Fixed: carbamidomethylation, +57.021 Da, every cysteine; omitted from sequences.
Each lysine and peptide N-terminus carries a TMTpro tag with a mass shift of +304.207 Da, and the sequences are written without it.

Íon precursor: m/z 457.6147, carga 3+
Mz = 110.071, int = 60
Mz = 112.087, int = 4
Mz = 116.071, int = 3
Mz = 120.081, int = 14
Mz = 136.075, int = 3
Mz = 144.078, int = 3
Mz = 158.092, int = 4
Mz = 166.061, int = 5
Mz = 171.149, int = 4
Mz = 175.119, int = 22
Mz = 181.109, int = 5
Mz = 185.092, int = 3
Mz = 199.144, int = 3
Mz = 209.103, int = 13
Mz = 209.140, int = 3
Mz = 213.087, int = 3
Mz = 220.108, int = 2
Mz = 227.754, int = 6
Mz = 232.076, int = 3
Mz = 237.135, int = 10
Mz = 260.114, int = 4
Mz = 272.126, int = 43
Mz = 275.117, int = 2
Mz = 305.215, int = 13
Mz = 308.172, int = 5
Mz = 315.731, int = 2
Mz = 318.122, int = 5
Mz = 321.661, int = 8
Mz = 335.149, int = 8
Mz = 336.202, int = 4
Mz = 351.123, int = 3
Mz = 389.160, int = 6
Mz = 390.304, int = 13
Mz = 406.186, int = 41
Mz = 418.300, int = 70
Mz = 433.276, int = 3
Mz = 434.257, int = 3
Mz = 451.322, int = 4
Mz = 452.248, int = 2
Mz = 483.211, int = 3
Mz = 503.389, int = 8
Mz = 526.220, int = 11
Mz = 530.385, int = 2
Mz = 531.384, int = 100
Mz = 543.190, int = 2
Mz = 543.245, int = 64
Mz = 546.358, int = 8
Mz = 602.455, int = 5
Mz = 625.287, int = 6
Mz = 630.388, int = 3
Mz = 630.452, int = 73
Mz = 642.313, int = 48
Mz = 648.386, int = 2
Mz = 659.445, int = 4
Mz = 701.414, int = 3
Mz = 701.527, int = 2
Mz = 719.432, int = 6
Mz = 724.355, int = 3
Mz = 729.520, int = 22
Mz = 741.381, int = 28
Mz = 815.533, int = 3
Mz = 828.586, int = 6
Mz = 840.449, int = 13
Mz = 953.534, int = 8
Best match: LIVVVHACR - very strong
Modifications: only the fixed ones; Calculated monoisotopic mass: 1369.8189 Da; Precursor mass error: +2.5 ppm; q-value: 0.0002; Organism: Homo sapiens; Measured neutral mass: 1369.822 Da; Stretches of unproven order: none
Fragment assignments: 175.119 is y1+, 335.149 is y2+, 406.186 is y3+, 543.245 is y4+, 272.126 is y4++, 642.313 is y5+, 321.661 is y5++, 741.381 is y6+, 840.449 is y7+, 953.534 is y8+, 418.300 is b1+, 531.384 is b2+, 630.452 is b3+, 729.520 is b4+, 828.586 is b5+, 158.092 is y1-NH3+, 318.122 is y2-NH3+, 389.160 is y3-NH3+, 526.220 is y4-NH3+, 625.287 is y5-NH3+, 724.355 is y6-NH3+, 390.304 is a1+, 503.389 is a2+, 602.455 is a3+, 701.527 is a4+, 171.149 is int VV-CO, 181.109 is int HA-CO, 199.144 is int VV, 209.103 is int HA, 209.140 is int VH-CO, 232.076 is int AC, 237.135 is int VH, 308.172 is int VHA, 336.202 is int VVH, 110.071 is immonium H, 112.087 is immonium R-NH3, 305.215 is tag ion

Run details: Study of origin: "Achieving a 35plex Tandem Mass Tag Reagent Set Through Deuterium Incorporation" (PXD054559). Material from Homo sapiens was analysed. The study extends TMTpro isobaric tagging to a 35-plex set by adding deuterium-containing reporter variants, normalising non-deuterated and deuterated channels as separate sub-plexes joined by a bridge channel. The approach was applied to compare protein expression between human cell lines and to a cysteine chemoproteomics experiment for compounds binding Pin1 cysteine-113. The peptides come from proteins digested with trypsin. Peptides were fragmented with HCD.